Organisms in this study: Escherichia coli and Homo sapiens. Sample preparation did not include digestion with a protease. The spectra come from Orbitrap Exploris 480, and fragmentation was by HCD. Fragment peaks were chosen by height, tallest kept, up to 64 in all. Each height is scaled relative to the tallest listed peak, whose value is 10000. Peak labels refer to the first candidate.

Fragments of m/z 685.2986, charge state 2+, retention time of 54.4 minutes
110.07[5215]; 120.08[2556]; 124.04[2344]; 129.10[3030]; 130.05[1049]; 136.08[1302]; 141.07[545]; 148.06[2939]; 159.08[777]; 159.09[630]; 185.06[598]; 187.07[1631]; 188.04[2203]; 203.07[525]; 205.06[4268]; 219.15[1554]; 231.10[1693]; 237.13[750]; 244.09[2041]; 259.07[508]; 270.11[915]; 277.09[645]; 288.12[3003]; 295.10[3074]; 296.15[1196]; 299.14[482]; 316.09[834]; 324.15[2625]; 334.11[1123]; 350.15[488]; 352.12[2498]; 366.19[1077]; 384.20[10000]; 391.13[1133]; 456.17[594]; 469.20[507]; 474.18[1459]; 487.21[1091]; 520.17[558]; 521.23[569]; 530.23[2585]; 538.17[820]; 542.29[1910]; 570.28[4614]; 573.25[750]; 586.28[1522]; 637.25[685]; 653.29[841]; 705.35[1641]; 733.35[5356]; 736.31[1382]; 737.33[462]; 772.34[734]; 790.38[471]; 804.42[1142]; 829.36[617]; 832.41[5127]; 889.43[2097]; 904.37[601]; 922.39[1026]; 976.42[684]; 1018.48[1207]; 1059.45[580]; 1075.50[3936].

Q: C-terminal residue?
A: That is glutamate (E).

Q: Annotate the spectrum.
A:
110.07: imm H
120.08: imm F
130.05: y1-H2O
136.08: imm Y
148.06: y1
159.08: internal-GE-CO
159.09: imm W
187.07: internal-GE
205.06: internal-GM[+15.9949]
219.15: a2
231.10: y2-CH4SO
237.13: internal-VH
244.09: internal-GEG
277.09: y2-H2O
288.12: y3-CH4SO
295.10: y2
296.15: internal-HW-CO
324.15: internal-HW
334.11: y3-H2O
350.15: internal-WY
352.12: y3
366.19: b3-H2O
384.20: b3
391.13: internal-GEGM[+15.9949]
474.18: y5-CH4SO
487.21: internal-HWY
520.17: y5-H2O
542.29: a4
570.28: b4
573.25: y6-CH4SO
586.28: internal-VHWY
637.25: y6
653.29: prec-CH4SO^2
705.35: a5
733.35: b5
736.31: y7-CH4SO
804.42: a6
832.41: b6
889.43: b7
922.39: y8-CH4SO
1018.48: b8
1059.45: y9-CH4SO
1075.50: b9

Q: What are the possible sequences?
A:
* FVHWYVGEGM[+15.9949]E, high, 99%

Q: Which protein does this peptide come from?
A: Tubulin alpha-1A chain (TUBA1A, Q71U36, Homo sapiens), residues 404 to 414 (shared; other genes: 6).

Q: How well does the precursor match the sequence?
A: Calculated m/z 685.2977 implies an error of +1.3 ppm.

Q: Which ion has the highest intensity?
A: m/z: 384.20 | Ion: b3 | Description: the first 3 residues (FVH), charge 1+

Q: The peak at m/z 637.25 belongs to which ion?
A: That's y6 at m/z 637.25, in other words the last 6 residues (VGEGME), charge 1+.